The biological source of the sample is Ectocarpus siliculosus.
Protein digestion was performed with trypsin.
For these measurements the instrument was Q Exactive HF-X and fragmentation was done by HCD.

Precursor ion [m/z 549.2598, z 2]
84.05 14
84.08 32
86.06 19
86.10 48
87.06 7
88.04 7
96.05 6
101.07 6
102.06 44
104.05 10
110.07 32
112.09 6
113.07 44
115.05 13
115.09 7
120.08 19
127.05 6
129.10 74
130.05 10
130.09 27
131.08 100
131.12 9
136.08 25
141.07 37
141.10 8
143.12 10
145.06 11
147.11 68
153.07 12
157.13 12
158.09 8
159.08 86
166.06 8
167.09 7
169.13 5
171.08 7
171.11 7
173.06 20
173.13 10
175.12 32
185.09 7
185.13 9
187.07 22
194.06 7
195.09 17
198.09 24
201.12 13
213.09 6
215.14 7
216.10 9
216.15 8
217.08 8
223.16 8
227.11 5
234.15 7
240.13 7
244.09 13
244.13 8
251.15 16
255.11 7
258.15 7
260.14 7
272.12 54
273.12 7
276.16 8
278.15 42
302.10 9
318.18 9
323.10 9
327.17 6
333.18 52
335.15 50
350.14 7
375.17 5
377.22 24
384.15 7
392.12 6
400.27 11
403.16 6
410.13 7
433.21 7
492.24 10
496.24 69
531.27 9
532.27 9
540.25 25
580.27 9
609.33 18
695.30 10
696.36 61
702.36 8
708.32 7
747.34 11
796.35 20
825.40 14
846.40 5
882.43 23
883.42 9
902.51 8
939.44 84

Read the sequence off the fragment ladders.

In neutral form, the 2+ precursor at m/z 549.2598 has a mass of 1096.505 Da.

We read the y series from the C-terminus, starting from water plus a proton (19.018):
y1 147.11: +128.09 = K
y2 276.16: +129.05 = E
y3 333.18: +57.02 = G
y4 496.24: +163.06 = Y
y5 609.33: +113.09 = L/I
y6 696.36: +87.03 = S
y7 825.40: +129.04 = E
y8 882.43: +57.03 = G
y9 939.44: +57.01 = G
Last y ion to whole peptide (MH+): 158.07 = a mass that would fit A + S, or G + T

b ions, from the N-terminus, starting at a proton (1.007):
b2 159.08: +158.07 = a mass that would fit A + S, or G + T
b3 216.10: +57.02 = G
b4 273.12: +57.02 = G

Result: <gap 158.07>GGESLYGEK, incomplete where a mass is shown. L = Leu or Ile.

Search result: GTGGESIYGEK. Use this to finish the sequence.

158.07 = GT (calculated 158.069)
The peptide's calculated mass is 1096.504 Da.

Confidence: very high, 99%
Interpreted peaks: imm E-H2O at 84.05; imm K-NH3 at 84.08; imm L/I at 86.10; int(GG-CO) at 87.06; imm E at 102.06; int(GG) at 115.05; y1-H2O at 129.10; y1-NH3 at 130.09; a2 at 131.08; imm Y at 136.08; b2-H2O at 141.07; y1 at 147.11; b2 at 159.08; int(SI-CO) at 173.13; int(GE) at 187.07; b3-H2O at 198.09; int(SI) at 201.12; b3 at 216.10; int(ES) at 217.08; int(GGE) at 244.09; b4-H2O at 255.11; y2-H2O at 258.15; b4 at 273.12; y2 at 276.16; y3 at 333.18; int(YGE) at 350.14; b5-H2O at 384.15; y8-NH3²⁺ at 433.21; y4 at 496.24; prec-H2O²⁺ at 540.25; y5 at 609.33; y6 at 696.36; b8-H2O at 747.34; y7 at 825.40; y8 at 882.43; y9 at 939.44